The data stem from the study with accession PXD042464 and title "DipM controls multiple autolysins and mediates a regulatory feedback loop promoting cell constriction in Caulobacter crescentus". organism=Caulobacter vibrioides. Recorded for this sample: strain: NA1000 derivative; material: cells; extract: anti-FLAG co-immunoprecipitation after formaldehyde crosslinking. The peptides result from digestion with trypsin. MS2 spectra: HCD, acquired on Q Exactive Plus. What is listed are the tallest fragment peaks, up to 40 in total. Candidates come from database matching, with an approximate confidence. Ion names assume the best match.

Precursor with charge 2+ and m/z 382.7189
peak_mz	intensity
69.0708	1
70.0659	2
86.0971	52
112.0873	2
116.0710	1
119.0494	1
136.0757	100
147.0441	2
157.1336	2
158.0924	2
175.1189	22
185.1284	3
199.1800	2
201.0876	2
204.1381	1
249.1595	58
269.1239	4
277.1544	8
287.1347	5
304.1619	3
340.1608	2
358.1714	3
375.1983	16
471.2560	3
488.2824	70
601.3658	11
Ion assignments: none made
Top candidate: none found
Precursor neutral mass: 763.423 Da